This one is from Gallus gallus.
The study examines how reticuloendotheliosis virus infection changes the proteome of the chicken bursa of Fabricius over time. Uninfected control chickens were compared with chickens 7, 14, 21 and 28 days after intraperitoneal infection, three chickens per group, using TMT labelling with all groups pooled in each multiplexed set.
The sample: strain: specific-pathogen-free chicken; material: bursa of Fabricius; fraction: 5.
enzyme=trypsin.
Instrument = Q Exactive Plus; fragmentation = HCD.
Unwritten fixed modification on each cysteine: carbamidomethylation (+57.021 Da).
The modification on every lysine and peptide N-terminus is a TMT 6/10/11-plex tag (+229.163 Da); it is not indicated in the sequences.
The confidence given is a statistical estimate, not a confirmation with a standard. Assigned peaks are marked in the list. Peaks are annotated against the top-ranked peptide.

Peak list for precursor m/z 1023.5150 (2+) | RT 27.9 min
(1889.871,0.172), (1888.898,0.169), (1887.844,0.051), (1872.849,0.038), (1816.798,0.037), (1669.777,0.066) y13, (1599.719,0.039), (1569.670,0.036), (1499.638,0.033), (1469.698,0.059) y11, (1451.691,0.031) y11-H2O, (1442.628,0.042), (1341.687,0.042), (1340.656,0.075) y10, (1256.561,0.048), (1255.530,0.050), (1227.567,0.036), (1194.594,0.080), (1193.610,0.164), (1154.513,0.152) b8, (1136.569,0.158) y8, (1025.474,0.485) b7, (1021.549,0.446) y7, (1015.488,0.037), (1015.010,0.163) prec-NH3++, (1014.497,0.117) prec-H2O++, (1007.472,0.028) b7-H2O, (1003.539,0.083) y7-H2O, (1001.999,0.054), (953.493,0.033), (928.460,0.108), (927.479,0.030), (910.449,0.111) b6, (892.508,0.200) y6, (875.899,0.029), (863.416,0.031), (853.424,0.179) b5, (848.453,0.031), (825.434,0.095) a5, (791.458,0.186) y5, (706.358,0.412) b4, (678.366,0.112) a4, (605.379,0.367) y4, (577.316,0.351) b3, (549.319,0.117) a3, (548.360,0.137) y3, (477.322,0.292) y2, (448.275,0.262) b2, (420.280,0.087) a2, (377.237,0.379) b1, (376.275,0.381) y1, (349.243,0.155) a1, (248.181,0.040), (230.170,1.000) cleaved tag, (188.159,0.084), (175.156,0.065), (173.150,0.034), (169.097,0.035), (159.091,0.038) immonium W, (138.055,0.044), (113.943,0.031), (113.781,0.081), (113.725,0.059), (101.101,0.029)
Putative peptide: FAEEFGN[Deamidated]ETWGATK (confidence 99%)
PTMs: deamidation on N7 | Chemical formula: C88[13C]8H138N18[15N]2O29 | Theoretical neutral mass: 2045.0148 Da | Error: +0.3 ppm | Explained intensity: 78% | Backbone bonds with an ion: 13 of 13 | Neutral mass: 2045.015 Da